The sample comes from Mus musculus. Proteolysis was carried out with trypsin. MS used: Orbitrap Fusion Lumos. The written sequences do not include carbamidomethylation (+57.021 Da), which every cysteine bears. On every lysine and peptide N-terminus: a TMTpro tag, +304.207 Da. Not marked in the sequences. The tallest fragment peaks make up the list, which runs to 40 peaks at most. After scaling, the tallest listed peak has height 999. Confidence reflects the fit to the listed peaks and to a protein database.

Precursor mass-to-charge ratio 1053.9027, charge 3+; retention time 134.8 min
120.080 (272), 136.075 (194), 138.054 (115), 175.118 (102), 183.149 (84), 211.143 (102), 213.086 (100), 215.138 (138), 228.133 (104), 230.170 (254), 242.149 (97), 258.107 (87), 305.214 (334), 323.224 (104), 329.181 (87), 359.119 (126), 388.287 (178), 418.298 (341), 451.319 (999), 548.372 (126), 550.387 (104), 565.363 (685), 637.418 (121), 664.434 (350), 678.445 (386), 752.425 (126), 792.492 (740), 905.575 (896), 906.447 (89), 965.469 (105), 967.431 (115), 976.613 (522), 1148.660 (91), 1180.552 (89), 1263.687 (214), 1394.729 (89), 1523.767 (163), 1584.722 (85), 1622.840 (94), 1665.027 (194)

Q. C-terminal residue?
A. Residue: lysine (K).

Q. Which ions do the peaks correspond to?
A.
y1 +K 451.319
y3 +LN 678.445
b1 +L 418.298
b2 +F 565.363
b3 +V 664.434
b4 +Q 792.492
b5 +L 905.575
b6 +A 976.613
b8 +GD 1148.660
b9 +D 1263.687
b10 +M 1394.729
b11 +E 1523.767
b12 +V 1622.840
int VQ 228.133
int QL 242.149
int AGDD 359.119
Imm-F 120.080
tag ion 305.214

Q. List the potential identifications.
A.
1) LFVQLAGDDMEVSATELMNILNK	confident

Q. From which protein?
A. Calpain small subunit 1 (Capns1, O88456), residues 104 to 126.

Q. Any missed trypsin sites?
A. There are none.

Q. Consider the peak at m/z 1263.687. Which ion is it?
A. m/z: 1263.687 | Ion: b9 | Description: the first 9 residues (LFVQLAGDD), charge 1+